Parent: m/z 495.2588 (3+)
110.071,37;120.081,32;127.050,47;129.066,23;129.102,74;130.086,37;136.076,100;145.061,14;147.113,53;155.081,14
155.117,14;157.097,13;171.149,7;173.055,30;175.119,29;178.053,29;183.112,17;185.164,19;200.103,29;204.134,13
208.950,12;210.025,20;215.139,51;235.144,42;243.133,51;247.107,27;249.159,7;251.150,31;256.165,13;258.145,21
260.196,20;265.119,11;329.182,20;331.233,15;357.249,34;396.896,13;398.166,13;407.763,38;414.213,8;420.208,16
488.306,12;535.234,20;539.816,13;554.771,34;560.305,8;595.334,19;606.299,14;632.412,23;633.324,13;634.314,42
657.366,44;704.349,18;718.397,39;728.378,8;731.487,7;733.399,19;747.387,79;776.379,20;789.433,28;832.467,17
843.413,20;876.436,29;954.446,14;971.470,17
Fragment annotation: 110.071 (immonium H), 129.102 (y1-H2O), 130.086 (y1-NH3), 136.076 (immonium Y), 147.113 (y1), 235.144 (a2), 260.196 (y2), 329.182 (y6^2), 331.233 (y3), 398.166 (DAPN internal), 414.213 (b7^2), 554.771 (y10^2), 560.305 (y5), 657.366 (y6), 843.413 (y8), 954.446 (y9-NH3), 971.470 (y9)
Best hit: VYLHQDAPNDALK
How sure: very high
Competing matches: none in contention
Modified residues: none; Calculated mass: 1482.7467 Da; Precursor mass error: +5.3 ppm; Matched intensity: 34%; Species: Amycolatopsis mediterranei

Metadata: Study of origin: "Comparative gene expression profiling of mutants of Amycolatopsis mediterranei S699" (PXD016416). This sample is of Amycolatopsis mediterranei S699 origin. Experimental condition: material: cells. enzyme=trypsin. What were the spectra measured on? Q Exactive.